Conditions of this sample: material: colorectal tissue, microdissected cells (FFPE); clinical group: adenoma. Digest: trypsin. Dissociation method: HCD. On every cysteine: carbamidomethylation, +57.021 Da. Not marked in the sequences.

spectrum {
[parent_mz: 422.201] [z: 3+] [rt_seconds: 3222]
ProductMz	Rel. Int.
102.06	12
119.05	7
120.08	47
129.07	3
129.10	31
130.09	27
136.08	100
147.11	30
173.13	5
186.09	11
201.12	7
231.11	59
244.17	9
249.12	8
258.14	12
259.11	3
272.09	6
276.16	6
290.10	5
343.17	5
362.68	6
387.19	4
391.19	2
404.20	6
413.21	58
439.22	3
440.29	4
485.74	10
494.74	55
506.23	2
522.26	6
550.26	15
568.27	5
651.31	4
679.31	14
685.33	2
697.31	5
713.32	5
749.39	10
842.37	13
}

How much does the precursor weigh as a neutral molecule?
M = (m/z − 1.00728) × 3 = 1263.581 Da.

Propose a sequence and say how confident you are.
EFYTREYEK
Assignment confidence: 99%

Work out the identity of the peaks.
ion	m/z
y1	147.11
y2	276.16
y3	439.22
y5 2+	362.68
y6 2+	413.21
y7 2+	494.74
y1-H2O	129.10
y1-NH3	130.09
y2-H2O	258.14
y6-H2O 2+	404.20
y7-H2O 2+	485.74
b2-H2O	259.11
a1	102.06
a2	249.12
YTRE internal	550.26
Imm-F	120.08
Imm-Y	136.08